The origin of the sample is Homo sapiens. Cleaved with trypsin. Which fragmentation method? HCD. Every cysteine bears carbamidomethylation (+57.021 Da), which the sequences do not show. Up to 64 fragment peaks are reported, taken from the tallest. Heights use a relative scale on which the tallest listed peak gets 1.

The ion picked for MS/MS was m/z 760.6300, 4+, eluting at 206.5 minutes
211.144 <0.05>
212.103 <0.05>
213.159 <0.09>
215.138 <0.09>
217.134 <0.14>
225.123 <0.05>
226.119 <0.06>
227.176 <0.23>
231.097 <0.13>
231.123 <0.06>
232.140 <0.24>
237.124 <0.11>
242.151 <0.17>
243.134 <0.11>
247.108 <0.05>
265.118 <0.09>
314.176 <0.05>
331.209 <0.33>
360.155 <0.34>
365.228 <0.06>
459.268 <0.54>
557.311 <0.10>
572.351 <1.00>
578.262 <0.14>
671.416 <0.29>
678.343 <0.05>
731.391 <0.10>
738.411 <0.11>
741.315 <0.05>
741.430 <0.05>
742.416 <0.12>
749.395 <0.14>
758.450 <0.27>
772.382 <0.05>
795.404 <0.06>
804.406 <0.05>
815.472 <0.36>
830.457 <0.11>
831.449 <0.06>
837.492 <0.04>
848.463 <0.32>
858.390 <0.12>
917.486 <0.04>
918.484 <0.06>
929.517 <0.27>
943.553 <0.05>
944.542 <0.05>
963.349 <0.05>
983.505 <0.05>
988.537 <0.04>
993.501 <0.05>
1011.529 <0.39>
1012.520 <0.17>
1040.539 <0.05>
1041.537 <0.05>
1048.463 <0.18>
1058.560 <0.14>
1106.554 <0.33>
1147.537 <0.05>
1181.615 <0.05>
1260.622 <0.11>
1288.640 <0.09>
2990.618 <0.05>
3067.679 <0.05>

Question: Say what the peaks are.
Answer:
232.14  y(2) +GR
331.21  y(3) +V
459.27  y(4) +Q
572.35  y(5) +L
671.42  y(6) +V
758.45  y(7) +S
815.47  y(8) +G
929.52  y(9) +N
1058.56  y(10) +E
1288.64  y(12) +TE
365.23  b(3) +KHV
749.40  b(7)
848.46  b(8) +V
1011.53  b(9) +Y
741.43  y(7)-17
1040.54  y(10)-18
1041.54  y(10)-17
731.39  b(7)-18
830.46  b(8)-18
213.16  internal VL
231.10  internal ET
237.12  internal YT-28
242.15  internal LQ
247.11  internal YT-18
265.12  internal YT
360.16  internal PFD
578.26  internal PFDFA

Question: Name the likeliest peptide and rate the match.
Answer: KHVGPETVYPFDFAYTEENGSVLQVGR
Confidence: 99%
Next best: none close

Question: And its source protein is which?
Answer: N-sulphoglucosamine sulphohydrolase (SGSH, P51688), residues 124 to 150.

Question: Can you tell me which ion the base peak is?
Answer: m/z 572.351 is labelled y(5), which refers to the last 5 residues (LQVGR), charge 1+.